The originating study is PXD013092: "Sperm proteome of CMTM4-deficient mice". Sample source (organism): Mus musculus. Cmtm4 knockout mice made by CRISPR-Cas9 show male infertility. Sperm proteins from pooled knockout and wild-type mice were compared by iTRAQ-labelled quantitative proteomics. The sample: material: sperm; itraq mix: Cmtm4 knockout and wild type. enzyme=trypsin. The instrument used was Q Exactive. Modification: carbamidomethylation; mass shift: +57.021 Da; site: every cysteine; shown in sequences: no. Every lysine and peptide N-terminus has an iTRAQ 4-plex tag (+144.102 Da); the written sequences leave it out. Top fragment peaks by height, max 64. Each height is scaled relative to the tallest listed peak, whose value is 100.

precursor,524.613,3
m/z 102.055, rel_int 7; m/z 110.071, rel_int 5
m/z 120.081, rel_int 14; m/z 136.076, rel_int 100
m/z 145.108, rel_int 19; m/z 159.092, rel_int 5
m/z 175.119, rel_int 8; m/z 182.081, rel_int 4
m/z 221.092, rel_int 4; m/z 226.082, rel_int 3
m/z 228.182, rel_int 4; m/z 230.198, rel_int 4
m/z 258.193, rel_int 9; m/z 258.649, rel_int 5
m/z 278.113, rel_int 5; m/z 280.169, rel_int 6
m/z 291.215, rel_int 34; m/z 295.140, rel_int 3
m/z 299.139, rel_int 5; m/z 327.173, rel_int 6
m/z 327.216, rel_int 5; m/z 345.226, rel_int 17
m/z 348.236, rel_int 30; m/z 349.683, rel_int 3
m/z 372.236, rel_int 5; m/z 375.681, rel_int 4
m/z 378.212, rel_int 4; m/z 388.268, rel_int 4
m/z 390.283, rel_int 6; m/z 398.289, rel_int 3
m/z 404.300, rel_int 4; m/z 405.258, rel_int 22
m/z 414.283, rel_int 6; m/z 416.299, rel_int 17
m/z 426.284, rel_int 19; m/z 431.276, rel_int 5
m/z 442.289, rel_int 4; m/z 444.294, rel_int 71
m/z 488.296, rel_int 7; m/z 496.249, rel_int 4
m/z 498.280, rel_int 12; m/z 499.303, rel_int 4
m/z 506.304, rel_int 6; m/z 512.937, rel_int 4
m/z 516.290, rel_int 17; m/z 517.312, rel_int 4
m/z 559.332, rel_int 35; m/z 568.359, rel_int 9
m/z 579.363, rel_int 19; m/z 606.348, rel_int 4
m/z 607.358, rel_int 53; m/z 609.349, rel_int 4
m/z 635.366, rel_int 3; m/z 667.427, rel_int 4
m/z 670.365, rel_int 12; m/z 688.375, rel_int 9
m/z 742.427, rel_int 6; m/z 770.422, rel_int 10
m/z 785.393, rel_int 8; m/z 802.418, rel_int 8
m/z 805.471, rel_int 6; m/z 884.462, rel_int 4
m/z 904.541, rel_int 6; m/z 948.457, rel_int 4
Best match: ISVYYNEAT(-18.01)GGK
How sure: leaning, 80%
Next best: something unlisted (doubtful, 20%)
What each peak is: imm(E) 102.06, imm(Y) 136.08, cleaved tag 145.11, a1 230.20, b1 258.19, internal YN 278.11, y5^2 280.17, y1 291.22, b2-18 327.22, b2 345.23, y2 348.24, y3 405.26, a3 416.30, b3-18 426.28, b3 444.29, y4 488.30, y5 559.33, a4 579.36, b4 607.36, y6-18 670.37, y6 688.38, a5 742.43, b5 770.42, y7-17 785.39, y7 802.42, b6 884.46, y8-17 948.46